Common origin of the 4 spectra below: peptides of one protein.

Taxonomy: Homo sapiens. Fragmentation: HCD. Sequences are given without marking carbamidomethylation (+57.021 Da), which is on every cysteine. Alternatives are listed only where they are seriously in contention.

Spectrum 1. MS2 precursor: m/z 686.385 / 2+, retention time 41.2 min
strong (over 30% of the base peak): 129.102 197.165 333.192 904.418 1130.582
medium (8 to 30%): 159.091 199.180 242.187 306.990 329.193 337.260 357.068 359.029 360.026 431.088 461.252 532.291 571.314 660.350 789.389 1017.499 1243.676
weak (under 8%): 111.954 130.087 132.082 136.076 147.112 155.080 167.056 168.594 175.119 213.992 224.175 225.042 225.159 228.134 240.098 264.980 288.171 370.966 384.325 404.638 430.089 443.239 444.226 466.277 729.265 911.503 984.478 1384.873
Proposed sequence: KILLDEQAQWK
Certainty: 0.99
Assignments: y1+ +K = 147.11; y2+ +W = 333.19; y3+ +Q = 461.25; y4+ +A = 532.29; y5+ +Q = 660.35; y6+ +E = 789.39; y7+ +D = 904.42; y8+ +L = 1017.50; y9+ +L = 1130.58; y10+ +I = 1243.68; b2+ +KI = 242.19; y1-H2O+ = 129.10; y1-NH3+ = 130.09; y3-H2O+ = 443.24; y3-NH3+ = 444.23; b2-H2O+ = 224.18; b2-NH3+ = 225.16; b3-H2O+ = 337.26; immonium W = 159.09

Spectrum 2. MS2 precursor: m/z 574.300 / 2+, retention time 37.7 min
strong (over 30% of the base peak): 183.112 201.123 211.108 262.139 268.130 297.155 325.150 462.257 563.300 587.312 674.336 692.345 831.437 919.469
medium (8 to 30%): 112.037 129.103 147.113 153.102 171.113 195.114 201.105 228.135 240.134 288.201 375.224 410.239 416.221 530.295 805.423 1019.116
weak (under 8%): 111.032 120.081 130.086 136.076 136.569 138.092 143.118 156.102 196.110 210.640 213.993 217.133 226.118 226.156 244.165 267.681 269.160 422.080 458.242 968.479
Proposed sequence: EVGGLETSLDK
Certainty: 0.90
Assignments: y1+ +K = 147.11; y2+ +D = 262.14; y3+ +L = 375.22; y4+ +S = 462.26; y5+ +T = 563.30; y6+ +E = 692.35; y7+ +L = 805.42; y9+ +GG = 919.47; y1-H2O+ = 129.10; y1-NH3+ = 130.09; y6-H2O+ = 674.34; b2-H2O+ = 211.11; b3-H2O+ = 268.13; b4-H2O+ = 325.15; a2+ = 201.12; internal-GL-CO = 143.12; internal-GL = 171.11; internal-GGL = 228.14

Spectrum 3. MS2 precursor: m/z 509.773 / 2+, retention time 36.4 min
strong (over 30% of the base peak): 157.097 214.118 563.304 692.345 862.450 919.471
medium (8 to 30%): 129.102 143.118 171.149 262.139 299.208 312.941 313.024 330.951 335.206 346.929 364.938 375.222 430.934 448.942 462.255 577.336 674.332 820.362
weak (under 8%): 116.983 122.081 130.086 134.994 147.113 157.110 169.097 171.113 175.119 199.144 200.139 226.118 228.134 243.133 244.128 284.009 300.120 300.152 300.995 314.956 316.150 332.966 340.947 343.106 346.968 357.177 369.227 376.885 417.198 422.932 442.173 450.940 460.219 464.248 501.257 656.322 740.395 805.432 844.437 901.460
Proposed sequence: VGGLETSLDK
Certainty: 0.99
Assignments: y1+ +K = 147.11; y2+ +D = 262.14; y3+ +L = 375.22; y4+ +S = 462.26; y5+ +T = 563.30; y6+ +E = 692.35; y7+ +L = 805.43; y8+ +G = 862.45; y9+ +G = 919.47; b2+ +VG = 157.10; b3+ +G = 214.12; y1-NH3+ = 130.09; y2-H2O+ = 244.13; y6-H2O+ = 674.33; y8-H2O+ = 844.44; y9-H2O+ = 901.46; a2+ = 129.10; precursor-NH3++ = 501.26; internal-GL-CO = 143.12; internal-GL = 171.11; internal-GGL = 228.13; internal-LE = 243.13; internal-GLE = 300.15; internal-SLD = 316.15; internal-GGLE = 357.18; internal-TSLD = 417.20

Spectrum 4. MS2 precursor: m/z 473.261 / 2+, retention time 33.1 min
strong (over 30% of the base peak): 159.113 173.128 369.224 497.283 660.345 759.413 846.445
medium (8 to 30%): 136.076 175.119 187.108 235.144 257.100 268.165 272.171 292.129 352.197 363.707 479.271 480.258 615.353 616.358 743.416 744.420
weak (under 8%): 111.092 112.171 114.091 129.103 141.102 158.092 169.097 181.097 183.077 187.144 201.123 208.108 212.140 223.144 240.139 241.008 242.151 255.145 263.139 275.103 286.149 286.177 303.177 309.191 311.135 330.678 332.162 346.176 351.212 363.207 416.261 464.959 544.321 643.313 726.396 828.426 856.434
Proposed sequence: VSVYQPPR
Certainty: 0.99
Assignments: y1+ +R = 175.12; y2+ +P = 272.17; y3+ +P = 369.22; y4+ +Q = 497.28; y5+ +Y = 660.35; y5++ = 330.68; y6+ +V = 759.41; y7+ +S = 846.45; b2+ +VS = 187.11; b3+ +V = 286.18; y1-NH3+ = 158.09; y2-NH3+ = 255.15; y3-H2O+ = 351.21; y3-NH3+ = 352.20; y4-H2O+ = 479.27; y4-NH3+ = 480.26; y5-NH3+ = 643.31; b2-H2O+ = 169.10; b3-H2O+ = 268.17; a2+ = 159.11; internal-VY-CO = 235.14; internal-VY = 263.14; internal-YQ = 292.13; immonium Y = 136.08

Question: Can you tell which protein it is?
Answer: Intercellular adhesion molecule 2 (ICAM2, P13598).

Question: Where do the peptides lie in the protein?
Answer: EVGGLETSLDK (56-66), VGGLETSLDK (57-66), KILLDEQAQWK (66-76), VSVYQPPR (106-113).

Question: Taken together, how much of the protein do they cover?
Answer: They account for 29 of the protein's 275 residues (11%).